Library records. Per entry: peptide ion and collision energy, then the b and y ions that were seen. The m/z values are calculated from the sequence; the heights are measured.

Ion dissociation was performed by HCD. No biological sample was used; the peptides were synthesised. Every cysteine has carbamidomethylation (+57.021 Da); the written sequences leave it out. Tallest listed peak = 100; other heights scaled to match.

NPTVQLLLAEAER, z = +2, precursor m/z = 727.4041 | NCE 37
175.12 | 28.0% [y1]
212.10 | 38.0% [b2]
304.16 | 2.0% [y2]
313.15 | 11.0% [b3]
375.20 | 25.0% [y3]
412.22 | 3.0% [b4]
504.24 | 11.0% [y4]
540.28 | 4.0% [b5]
575.28 | 34.0% [y5]
653.36 | 2.0% [b6]
688.36 | 49.0% [y6]
801.45 | 69.0% [y7]
914.53 | 62.0% [y8]
1042.59 | 100.0% [y9]
1141.66 | 58.0% [y10]
1242.71 | 25.0% [y11]

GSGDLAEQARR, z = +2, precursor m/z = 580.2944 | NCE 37
145.06 | 14.0% [b2]
175.12 | 40.0% [y1]
202.08 | 3.0% [b3]
317.11 | 26.0% [b4]
330.18 | 3.0% [y5^2]
331.22 | 1.0% [y2]
365.70 | 9.0% [y6^2]
402.26 | 3.0% [y3]
422.24 | 100.0% [y7^2]
430.19 | 5.0% [b5]
479.76 | 7.0% [y8^2]
501.23 | 3.0% [b6]
508.27 | 9.0% [y9^2]
530.32 | 8.0% [y4]
551.78 | 7.0% [y10^2]
630.27 | 1.0% [b7]
659.36 | 6.0% [y5]
730.40 | 9.0% [y6]
843.48 | 3.0% [y7]
958.51 | 1.0% [y8]
985.47 | 7.0% [b10]

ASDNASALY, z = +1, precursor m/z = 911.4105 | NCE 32
159.08 | 35.0% [b2]
182.08 | 6.0% [y1]
274.10 | 18.0% [b3]
295.17 | 20.0% [y2]
388.15 | 96.0% [b4]
459.18 | 100.0% [b5]
546.22 | 33.0% [b6]
617.25 | 32.0% [b7]
730.34 | 10.0% [b8]

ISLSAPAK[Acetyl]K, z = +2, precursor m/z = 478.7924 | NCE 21
147.11 | 7.0% [y1]
201.12 | 41.0% [b2]
314.21 | 5.0% [b3]
317.22 | 2.0% [y2]
378.73 | 35.0% [y7^2]
388.26 | 2.0% [y3]
401.24 | 15.0% [b4]
422.25 | 3.0% [y8^2]
472.28 | 20.0% [b5]
485.31 | 100.0% [y4]
556.35 | 43.0% [y5]
643.38 | 75.0% [y6]
756.46 | 51.0% [y7]
810.47 | 3.0% [b8]
843.49 | 40.0% [y8]